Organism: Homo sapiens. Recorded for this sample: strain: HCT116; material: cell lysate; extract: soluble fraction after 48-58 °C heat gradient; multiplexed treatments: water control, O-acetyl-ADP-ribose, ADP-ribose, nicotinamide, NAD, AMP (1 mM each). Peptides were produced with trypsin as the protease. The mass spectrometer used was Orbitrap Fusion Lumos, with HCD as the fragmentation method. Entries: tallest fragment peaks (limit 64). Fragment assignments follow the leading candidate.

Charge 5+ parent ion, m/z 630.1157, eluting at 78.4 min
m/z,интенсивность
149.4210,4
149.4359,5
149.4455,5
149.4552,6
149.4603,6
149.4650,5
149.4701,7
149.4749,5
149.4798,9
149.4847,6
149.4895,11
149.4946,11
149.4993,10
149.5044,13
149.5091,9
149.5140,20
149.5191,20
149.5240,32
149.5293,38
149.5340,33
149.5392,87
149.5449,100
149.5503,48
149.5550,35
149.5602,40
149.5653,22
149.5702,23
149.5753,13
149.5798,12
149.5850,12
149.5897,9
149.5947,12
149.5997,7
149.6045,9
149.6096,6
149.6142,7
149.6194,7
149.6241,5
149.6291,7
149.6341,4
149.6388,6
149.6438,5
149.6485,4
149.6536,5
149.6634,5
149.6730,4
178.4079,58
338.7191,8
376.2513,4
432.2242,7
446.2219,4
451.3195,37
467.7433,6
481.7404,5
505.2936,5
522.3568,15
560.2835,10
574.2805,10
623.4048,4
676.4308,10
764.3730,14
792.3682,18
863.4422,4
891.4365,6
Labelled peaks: 451.3195 = y1+ +K[TMTpro] | 522.3568 = y2+ +A | 623.4048 = y3+ +T | 376.2513 = b1+ +[TMTpro]-A | 505.2936 = b2+ +E | 792.3682 = b5+ +GS[Formyl]D | 891.4365 = b6+ +V | 764.3730 = y11-NH3++ | 863.4422 = a6+
Candidate: [TMTpro]-AEGS[Formyl]DVANAVLDGADC[Carbamidomethyl]IM[Oxidation]LSGETAK[TMTpro]
Posterior probability: 15%
Not ruled out: [TMTpro]-AEGSDVANAVLDGADC[Carbamidomethyl]IM[Oxidation]LS[Formyl]GETAK[TMTpro] (prob. 15%)
Too few site-determining ions to place the modification firmly.
Neutral mass: 3145.542 Da